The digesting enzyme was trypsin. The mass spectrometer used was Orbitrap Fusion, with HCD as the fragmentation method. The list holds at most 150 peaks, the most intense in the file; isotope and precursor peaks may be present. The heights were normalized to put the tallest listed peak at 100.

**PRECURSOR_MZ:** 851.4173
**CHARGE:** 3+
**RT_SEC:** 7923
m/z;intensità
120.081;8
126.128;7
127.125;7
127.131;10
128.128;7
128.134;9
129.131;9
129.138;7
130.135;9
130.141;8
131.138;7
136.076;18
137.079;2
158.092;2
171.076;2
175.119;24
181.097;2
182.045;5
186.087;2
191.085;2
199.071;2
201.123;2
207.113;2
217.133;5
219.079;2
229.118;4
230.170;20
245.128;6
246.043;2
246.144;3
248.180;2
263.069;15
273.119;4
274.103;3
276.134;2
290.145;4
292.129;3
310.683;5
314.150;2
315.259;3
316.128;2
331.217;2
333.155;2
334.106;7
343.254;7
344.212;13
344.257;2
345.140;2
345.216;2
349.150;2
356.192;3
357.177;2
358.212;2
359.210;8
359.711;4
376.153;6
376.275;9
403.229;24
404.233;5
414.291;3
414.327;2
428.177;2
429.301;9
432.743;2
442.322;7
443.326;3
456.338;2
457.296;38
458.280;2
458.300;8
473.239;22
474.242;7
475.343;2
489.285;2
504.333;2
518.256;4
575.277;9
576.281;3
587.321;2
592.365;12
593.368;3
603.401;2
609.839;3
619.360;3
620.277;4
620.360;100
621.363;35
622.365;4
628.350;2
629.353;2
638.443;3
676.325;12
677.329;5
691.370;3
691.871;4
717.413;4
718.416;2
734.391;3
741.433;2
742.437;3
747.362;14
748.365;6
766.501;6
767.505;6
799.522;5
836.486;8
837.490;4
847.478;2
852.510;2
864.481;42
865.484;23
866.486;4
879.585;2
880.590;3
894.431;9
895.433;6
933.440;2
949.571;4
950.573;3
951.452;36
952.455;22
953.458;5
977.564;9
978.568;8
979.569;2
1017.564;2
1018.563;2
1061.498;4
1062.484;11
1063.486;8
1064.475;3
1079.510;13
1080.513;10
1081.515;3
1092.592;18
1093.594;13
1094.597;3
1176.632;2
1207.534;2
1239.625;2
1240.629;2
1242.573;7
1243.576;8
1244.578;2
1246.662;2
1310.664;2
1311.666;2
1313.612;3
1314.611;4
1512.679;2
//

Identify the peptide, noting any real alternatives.
1. [TMT6plex]-NLYPFIDM[Oxidation]AYQGFATGDIDR (confidence 99%)

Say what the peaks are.
120.081 → immonium F
126.128 → reporter
127.125 → reporter
127.131 → reporter
128.128 → reporter
128.134 → reporter
129.131 → reporter
129.138 → reporter
130.135 → reporter
130.141 → reporter
131.138 → reporter
136.076 → immonium Y
137.079 → immonium Y iso1
158.092 → y1-NH3
175.119 → y1
186.087 → QG internal
191.085 → M[Oxidation]A-CO internal
201.123 → ID-CO internal
217.133 → PF-CO internal
219.079 → M[Oxidation]A internal
229.118 → ID internal
230.170 → tag ion
245.128 → PF internal
263.069 → DM[Oxidation] internal
273.119 → y2-NH3
274.103 → TGD internal
276.134 → GFA internal
290.145 → y2
292.129 → YQ internal
333.155 → QGF internal
334.106 → DM[Oxidation]A internal
344.212 → b1
345.140 → ATGD internal
345.216 → b1 iso1
349.150 → YQG internal
358.212 → PFI internal
376.153 → IDM[Oxidation] internal
403.229 → y3
404.233 → y3 iso1
429.301 → a2
457.296 → b2
458.300 → b2 iso1
473.239 → PFID internal
474.242 → PFID internal iso1
518.256 → y4
575.277 → y5
576.281 → y5 iso1
592.365 → a3
593.368 → a3 iso1
620.277 → PFIDM[Oxidation] internal
620.360 → b3
621.363 → b3 iso1
622.365 → b3 iso2
676.325 → y6
677.329 → y6 iso1
717.413 → b4
718.416 → b4 iso1
747.362 → y7
748.365 → y7 iso1
836.486 → a5
837.490 → a5 iso1
864.481 → b5
865.484 → b5 iso1
866.486 → b5 iso2
894.431 → y8
895.433 → y8 iso1
933.440 → y9-H2O
949.571 → a6
950.573 → a6 iso1
951.452 → y9
952.455 → y9 iso1
953.458 → y9 iso2
977.564 → b6
978.568 → b6 iso1
979.569 → b6 iso2
1061.498 → y10-H2O
1062.484 → y10-NH3
1063.486 → y10-NH3 iso1
1079.510 → y10
1080.513 → y10 iso1
1081.515 → y10 iso2
1092.592 → b7
1093.594 → b7 iso1
1094.597 → b7 iso2
1239.625 → b8
1240.629 → b8 iso1
1242.573 → y11
1243.576 → y11 iso1
1244.578 → y11 iso2
1246.662 → b9-CH4SO
1310.664 → b9
1311.666 → b9 iso1
1313.612 → y12
1314.611 → y12 iso1

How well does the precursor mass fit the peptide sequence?
Calculated m/z 851.4158 implies an error of +1.7 ppm.

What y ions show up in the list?
y1, y2, y3, y4, y5, y6, y7, y8, y9, y10, y11 and y12.

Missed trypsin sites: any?
Zero missed sites.